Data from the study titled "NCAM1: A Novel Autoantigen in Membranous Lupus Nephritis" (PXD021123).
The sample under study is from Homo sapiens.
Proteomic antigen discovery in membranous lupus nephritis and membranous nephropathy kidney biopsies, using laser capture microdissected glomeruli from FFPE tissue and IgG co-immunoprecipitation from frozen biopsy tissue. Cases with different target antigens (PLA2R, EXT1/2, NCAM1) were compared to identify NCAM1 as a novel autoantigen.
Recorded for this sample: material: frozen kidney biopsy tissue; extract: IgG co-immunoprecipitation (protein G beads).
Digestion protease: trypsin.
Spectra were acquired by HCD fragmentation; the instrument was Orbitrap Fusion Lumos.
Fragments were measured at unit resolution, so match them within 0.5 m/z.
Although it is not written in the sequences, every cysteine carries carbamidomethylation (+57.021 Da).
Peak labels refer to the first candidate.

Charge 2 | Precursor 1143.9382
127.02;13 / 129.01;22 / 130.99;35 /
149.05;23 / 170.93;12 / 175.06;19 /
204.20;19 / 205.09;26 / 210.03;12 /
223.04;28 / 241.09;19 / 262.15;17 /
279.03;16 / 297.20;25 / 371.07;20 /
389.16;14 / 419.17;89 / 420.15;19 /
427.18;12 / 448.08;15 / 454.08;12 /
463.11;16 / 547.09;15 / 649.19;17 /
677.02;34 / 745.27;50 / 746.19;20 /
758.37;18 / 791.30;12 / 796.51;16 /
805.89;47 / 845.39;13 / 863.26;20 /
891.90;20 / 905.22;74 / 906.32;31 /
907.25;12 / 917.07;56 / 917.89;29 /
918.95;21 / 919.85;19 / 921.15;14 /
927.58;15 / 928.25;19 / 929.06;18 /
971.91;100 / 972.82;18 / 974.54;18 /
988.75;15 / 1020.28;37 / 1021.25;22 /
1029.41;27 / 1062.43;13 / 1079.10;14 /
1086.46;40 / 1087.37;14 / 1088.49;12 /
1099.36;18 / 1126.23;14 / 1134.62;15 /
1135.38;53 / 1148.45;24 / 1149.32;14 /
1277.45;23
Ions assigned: 175.06 (y1 +R), 419.17 (y3 +PF), 547.09 (y4 +Q), 745.27 (y6 +PT), 905.22 (y7 +C), 1020.28 (y8 +D), 1148.45 (y9 +K), 1277.45 (y10 +E), 805.89 (y13^2 +MSD), 863.26 (y14^2 +D), 891.90 (y15^2 +G), 971.91 (y16^2 +C), 1029.41 (y17^2 +D), 1086.46 (y18^2 +N), 677.02 (b6), 420.15 (y3 isotope), 746.19 (y6 isotope), 906.32 (y7 isotope), 1021.25 (y8 isotope), 1149.32 (y9 isotope)
Best match: DNDCGDMSDEKDCPTQPFR, very high
Formula: C89H135N27O38S3 | Precursor mass error: -0.2 ppm | Cleavages seen: 14 of 18 | Organism: Homo sapiens | Stretches of unproven order: M7-D9, P14-T15, P17-F18